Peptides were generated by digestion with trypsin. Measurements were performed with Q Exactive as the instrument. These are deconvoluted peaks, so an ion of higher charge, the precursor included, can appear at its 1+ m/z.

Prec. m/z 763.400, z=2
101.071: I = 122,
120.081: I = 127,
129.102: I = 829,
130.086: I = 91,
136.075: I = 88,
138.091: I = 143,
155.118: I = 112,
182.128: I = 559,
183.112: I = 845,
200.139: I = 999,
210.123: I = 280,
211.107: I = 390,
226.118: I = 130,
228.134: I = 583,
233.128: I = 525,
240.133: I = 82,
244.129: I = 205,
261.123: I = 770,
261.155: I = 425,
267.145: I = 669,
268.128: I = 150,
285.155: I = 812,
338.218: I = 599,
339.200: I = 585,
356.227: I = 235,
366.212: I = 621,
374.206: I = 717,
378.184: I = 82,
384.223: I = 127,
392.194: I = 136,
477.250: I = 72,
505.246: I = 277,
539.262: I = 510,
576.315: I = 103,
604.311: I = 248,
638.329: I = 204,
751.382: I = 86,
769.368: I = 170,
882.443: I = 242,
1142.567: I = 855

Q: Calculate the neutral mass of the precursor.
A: It is 1524.785 Da, since (m/z − 1.00728) × 2 gives that value.

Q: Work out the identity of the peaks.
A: 261.155 (y2); 392.194 (y3); 539.262 (y4); 638.329 (y5); 769.368 (y6); 1142.567 (y9); 228.134 (b2); 285.155 (b3); 384.223 (b4); 129.102 (y1-H2O); 130.086 (y1-NH3); 244.129 (y2-NH3); 210.123 (b2-H2O); 211.107 (b2-NH3); 267.145 (b3-H2O); 268.128 (b3-NH3); 366.212 (b4-H2O); 101.071 (a1); 200.139 (a2); 356.227 (a4); 233.128 (int(PY-CO)); 261.123 (int(PY)); 374.206 (int(PYI)); 378.184 (int(MVF)); 505.246 (int(PYIM)); 604.311 (int(PYIMV)); 751.382 (int(PYIMVF)); 120.081 (imm(F)); 136.075 (imm(Y))

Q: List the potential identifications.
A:
1) QVGVPYIMVFMNK - 0.99

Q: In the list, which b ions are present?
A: b2, b3 and b4.

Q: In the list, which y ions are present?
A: y2, y3, y4, y5, y6 and y9.